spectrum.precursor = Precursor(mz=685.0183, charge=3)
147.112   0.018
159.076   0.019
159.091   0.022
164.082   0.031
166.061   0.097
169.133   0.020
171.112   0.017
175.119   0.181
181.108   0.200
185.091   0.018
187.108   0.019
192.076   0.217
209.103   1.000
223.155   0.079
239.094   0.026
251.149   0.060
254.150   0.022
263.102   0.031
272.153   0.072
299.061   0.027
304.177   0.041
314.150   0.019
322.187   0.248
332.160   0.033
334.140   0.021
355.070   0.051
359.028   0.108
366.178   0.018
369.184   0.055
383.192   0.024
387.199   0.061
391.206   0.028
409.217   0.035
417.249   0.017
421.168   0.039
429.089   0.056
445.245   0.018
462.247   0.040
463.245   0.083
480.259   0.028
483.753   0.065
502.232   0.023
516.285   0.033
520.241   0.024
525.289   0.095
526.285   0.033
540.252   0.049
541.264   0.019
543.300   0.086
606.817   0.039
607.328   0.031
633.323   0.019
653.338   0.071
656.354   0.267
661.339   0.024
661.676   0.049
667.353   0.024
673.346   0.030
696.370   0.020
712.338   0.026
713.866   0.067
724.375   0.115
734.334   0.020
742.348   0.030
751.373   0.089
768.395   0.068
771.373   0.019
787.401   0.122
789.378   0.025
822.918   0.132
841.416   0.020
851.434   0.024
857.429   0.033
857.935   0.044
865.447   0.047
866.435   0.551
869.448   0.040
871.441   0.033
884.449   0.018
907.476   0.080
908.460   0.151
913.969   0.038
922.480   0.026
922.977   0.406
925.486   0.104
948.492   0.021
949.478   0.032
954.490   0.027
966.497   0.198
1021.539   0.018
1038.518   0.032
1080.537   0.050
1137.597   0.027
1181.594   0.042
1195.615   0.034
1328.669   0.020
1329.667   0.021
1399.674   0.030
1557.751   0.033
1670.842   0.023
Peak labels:
175.119  y1
667.353  y5
768.395  y6
869.448  y7
966.497  y8
483.753  y8++
1080.537  y9
1181.594  y10
1328.669  y11
1399.674  y12
922.480  y16++
209.103  b2
540.252  b5
653.338  b6
724.375  b7
871.441  b8
751.373  y6-NH3
851.434  y7-H2O
948.492  y8-H2O
949.478  y8-NH3
913.969  y16-NH3++
954.490  b9-H2O
181.108  a2
314.150  int PSF-H2O
332.160  int PSF
445.245  int PSFL
922.977  y16++ isotope
1329.667  y11 isotope
Top candidate: HAPSFLAFTNPTTNSYKR with an M+1 precursor (0.99)
Intensity explained: 41%
Cleavages seen: 11 of 17
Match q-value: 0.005
Observed mass: 2052.033 Da (M+1 peak)
Residues whose order the peaks leave open: H1-A2, P3-F5, N14-K17

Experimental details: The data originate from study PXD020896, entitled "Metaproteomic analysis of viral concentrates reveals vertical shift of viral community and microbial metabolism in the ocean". The protein sample was treated with trypsin for digestion. Fragment spectra were generated by HCD and measured on Q Exactive.